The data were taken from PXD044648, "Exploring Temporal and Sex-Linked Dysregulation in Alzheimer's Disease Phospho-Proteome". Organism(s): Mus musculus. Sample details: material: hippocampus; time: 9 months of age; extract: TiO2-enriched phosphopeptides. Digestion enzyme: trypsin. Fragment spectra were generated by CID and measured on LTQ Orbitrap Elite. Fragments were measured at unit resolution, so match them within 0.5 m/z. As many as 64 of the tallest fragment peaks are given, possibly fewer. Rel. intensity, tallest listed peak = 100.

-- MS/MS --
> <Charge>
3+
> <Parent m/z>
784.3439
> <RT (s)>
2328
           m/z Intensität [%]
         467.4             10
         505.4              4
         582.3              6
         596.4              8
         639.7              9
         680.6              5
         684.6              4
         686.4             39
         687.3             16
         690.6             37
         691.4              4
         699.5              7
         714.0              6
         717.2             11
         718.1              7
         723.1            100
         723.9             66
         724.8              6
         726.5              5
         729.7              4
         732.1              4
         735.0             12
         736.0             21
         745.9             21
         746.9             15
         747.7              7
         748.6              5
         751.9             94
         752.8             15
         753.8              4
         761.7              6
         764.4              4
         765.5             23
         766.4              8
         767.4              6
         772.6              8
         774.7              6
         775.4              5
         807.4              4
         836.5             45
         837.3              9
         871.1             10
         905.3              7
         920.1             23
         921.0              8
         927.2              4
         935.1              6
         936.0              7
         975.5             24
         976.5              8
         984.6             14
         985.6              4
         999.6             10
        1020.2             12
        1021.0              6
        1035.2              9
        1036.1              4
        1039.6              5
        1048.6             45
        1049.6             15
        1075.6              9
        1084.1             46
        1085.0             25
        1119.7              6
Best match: LAAGAES(ph)PQPASGNSPSEDDRSK
Match probability: 99%
Could also be: -
Chemical formula: C91H148N29O42P | Theoretical neutral mass: 2350.0074 Da | Precursor error: +1.0 ppm | Matched intensity: 53% | Cleavages seen: 9 of 22 | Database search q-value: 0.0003 | Protein: Protein kinase C epsilon type (Prkce, P16054) | Protein positions: 323-345 | Species: Mus musculus | Measured neutral mass: 2350.010 Da | Residues the ladder does not order: L1-A2, G4-A5, S7-Q9, P10-A11, G13-S15, P16-D19, D20-K23
Assignments:
505.4: y4
467.4: y8++
596.4: y11++ +GNS
639.7: y12++ +S
920.1: y17++
984.6: y18++ +E
1048.6: y20++ +GA
1084.1: y21++ +A
723.1: y21+++
905.3: b9
871.1: y17-H3PO4++
999.6: y20-H3PO4++
1035.2: y21-H3PO4++
690.6: y21-H3PO4+++
582.3: b7-H3PO4
807.4: b9-H3PO4
836.5: y7 or y16++
975.5: b11-H3PO4 or y18-H2O++
1020.2: y19++ or y9
751.9: p-H3PO4+++